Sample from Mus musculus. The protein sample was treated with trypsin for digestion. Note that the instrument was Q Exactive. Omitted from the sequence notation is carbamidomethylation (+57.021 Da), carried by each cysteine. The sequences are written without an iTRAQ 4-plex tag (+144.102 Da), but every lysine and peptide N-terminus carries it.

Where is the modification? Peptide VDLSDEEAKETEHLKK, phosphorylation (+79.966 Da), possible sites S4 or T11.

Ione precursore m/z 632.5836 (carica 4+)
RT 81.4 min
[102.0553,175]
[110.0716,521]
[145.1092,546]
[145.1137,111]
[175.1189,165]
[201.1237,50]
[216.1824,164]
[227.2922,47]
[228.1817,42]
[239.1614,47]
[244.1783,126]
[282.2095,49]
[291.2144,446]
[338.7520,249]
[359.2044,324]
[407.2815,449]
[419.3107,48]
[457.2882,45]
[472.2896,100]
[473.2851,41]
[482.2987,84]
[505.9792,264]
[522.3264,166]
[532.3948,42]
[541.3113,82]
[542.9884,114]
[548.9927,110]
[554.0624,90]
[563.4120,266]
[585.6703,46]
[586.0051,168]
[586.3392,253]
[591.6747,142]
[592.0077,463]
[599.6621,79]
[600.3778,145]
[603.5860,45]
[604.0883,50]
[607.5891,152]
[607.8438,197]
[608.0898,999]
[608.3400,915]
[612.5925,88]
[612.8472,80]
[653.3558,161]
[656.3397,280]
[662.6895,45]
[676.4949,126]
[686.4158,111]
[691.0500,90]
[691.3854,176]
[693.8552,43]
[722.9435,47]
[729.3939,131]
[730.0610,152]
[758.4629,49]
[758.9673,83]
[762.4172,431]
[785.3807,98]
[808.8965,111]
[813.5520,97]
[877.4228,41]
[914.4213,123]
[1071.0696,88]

Compatible with y9+++ at 505.9792, y6++ at 522.3264 and y11+++ at 592.0077: S4. Not compatible: T11. The peptide is VDLS[+79.9663]DEEAKETEHLKK, with the modification on S4.

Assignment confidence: near certain, 99%
Annotated peaks: imm E 102.0553; imm H 110.0716; tag ion 145.1092; a1+ 216.1824; b1+ 244.1783; y2++ 282.2095; y1+ 291.2144; y3++ 338.7520; b2+ 359.2044; y4++ 407.2815; b3+ 472.2896; internal-EAK 473.2851; y8+++ 482.2987; y9+++ 505.9792; y6++ 522.3264; b4-H3PO4+ 541.3113; y10+++ 548.9927; y2+ 563.4120; y11+++ 592.0077; precursor-H3PO4++++ 608.0898; precursor-H3PO4++++ M+1 608.3400; b5-H3PO4+ 656.3397; y3+ 676.4949; b10-H3PO4++ 693.8552; y8++ 722.9435; y9++ 758.4629; y9++ M+1 758.9673; b6-H3PO4+ 785.3807; b12-H3PO4++ 808.8965; y4+ 813.5520; b13-H3PO4++ 877.4228; b7-H3PO4+ 914.4213